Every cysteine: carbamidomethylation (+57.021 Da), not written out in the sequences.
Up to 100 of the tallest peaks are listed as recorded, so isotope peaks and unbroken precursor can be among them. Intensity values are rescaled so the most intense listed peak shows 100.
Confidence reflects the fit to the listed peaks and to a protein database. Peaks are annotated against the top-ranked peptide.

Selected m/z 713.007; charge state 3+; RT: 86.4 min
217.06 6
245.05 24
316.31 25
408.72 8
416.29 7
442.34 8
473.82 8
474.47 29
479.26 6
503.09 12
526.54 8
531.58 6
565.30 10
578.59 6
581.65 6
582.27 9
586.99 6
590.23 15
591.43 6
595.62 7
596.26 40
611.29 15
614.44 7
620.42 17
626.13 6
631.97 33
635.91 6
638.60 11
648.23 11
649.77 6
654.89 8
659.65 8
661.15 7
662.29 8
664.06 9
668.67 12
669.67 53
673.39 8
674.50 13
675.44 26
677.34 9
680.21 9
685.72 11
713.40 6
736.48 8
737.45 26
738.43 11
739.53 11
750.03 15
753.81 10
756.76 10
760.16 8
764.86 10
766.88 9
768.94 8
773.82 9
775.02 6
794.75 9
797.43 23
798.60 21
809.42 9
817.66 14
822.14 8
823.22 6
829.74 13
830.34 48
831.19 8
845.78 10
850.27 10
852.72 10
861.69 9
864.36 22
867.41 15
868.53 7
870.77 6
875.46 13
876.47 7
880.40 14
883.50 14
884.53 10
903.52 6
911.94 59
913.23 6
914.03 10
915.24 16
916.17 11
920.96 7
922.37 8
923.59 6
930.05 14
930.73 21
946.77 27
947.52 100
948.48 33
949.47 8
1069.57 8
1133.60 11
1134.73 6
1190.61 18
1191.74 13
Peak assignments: a2 (217.06); b2 (245.05); b3 (316.31); y3 (416.29); y8++ (474.47); b4 (479.26); y4 or b8++ (503.09); b9++ (531.58); y5 (590.23); y5 13C (591.43); b10++ (596.26); y16+++ (631.97); b17+++ (669.67); y6 (737.45); y6 13C (738.43); y13++ (756.76); y14++ (830.34); b15++ (861.69); b7 (867.41); b7 13C (868.53); y15++ (911.94); b16++ (930.05); y8 (947.52); y8 13C (948.48); y10 (1133.60); y10 13C (1134.73); b10 (1190.61); b10 13C (1191.74)
Peptide: DEAYFKIHGEPLFSSHM(ox)L, probability 99%
Formula: C98H141N23O29S; Source protein: Fructose-bisphosphate aldolase (fba1, P36580); Position in protein: 125-142; Species: Schizosaccharomyces pombe; Neutral mass: 2135.999 Da; Order not fixed by the main ion series: D1-E2, K6-I7, P11-L12

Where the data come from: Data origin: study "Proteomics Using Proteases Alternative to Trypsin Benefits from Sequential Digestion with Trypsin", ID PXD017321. In terms of species, the sample is from Schizosaccharomyces pombe OY26. The sample: strain: oy26; material: whole cell lysate; extract: in-gel digest with AspN. Peptides were produced with Asp-N as the protease. Mass spectrometer LTQ Orbitrap Elite, fragmentation CID. Low-resolution MS/MS; allow 0.5 m/z on fragment masses.